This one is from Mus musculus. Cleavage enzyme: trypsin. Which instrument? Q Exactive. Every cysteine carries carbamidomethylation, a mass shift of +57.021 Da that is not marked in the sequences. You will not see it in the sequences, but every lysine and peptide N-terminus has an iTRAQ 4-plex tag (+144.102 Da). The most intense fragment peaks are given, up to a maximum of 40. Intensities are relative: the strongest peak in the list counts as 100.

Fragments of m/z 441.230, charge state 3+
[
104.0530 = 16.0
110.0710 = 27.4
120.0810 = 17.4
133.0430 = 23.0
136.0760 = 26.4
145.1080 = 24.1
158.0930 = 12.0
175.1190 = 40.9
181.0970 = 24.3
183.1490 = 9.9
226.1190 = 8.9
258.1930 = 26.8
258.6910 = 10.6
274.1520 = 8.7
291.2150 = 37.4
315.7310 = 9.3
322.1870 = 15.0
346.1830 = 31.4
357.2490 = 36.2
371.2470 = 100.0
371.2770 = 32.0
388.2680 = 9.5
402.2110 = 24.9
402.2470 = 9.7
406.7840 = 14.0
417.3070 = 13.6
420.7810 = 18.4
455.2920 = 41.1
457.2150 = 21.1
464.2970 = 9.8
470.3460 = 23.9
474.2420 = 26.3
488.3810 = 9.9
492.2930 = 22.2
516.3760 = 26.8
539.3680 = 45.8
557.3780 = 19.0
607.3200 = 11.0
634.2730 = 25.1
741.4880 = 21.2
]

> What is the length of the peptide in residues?
Length: 10 residues.

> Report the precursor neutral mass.
The neutral mass is 1320.668 Da, from (m/z − 1.00728) × 3.

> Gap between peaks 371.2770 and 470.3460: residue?
A gap of 99.0690 fits valine (V), residue mass 99.0684.

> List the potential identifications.
#1 LLVSMCQGNR | 90%

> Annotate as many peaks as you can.
Imm-M (104.0530), Imm-C(cam) (133.0430), cleaved tag (145.1080), y1-NH3 (158.0930), y1 (175.1190), b1 (258.1930), y3 (346.1830), b2 (371.2770), y4-NH3 (457.2150), b3 (470.3460), y4 (474.2420), b4-H2O (539.3680), b4 (557.3780), y5 (634.2730)